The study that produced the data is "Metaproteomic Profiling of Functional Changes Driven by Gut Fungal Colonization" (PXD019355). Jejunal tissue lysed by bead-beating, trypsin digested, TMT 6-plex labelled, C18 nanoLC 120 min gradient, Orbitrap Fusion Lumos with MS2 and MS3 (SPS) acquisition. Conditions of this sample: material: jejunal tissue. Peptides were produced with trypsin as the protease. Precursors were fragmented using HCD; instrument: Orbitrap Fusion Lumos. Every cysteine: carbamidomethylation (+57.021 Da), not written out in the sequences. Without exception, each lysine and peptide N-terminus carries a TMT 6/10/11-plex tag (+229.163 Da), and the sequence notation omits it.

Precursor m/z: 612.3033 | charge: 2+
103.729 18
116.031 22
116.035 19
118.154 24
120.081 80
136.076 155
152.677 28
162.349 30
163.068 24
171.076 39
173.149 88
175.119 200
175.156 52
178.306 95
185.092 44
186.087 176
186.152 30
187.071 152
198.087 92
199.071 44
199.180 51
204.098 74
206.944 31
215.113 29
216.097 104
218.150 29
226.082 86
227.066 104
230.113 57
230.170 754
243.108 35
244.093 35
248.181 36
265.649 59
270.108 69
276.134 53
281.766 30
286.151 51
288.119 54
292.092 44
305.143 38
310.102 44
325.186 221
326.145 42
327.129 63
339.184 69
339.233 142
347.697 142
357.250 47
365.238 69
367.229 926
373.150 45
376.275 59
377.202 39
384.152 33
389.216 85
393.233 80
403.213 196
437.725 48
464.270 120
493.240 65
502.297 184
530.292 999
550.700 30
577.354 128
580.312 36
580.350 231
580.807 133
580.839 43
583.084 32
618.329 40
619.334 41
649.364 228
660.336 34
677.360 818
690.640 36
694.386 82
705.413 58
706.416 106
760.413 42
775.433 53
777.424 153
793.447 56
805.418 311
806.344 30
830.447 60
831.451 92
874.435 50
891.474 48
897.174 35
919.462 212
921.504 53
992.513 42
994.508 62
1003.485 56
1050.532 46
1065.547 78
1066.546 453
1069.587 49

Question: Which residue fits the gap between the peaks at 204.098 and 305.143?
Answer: A difference of 101.045 is observed; it matches threonine (T), residue mass 101.048.

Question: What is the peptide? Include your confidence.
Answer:
- HYFQNTQG, 0.98

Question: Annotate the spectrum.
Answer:
imm(F): 120.081
imm(Y): 136.076
y(2)-H2O: 186.087
y(2)-NH3: 187.071
internal NT-H2O: 198.087
y(2): 204.098
internal QN-CO: 215.113
internal NT: 216.097
internal TQ: 230.113
whole tag: 230.170
internal QN: 243.108
internal FQ: 276.134
y(3)-NH3: 288.119
y(3): 305.143
a(1): 339.233
b(1): 367.229
b(4)^2+: 403.213
a(2): 502.297
b(2): 530.292
a(3): 649.364
b(3): 677.360
a(4): 777.424
b(4): 805.418
b(5): 919.462
b(6)-NH3: 1003.485

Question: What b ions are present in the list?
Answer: b1, b2, b3, b4 and b5.

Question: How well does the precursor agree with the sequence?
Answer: Calculated m/z 612.3040 implies an error of -1.1 ppm.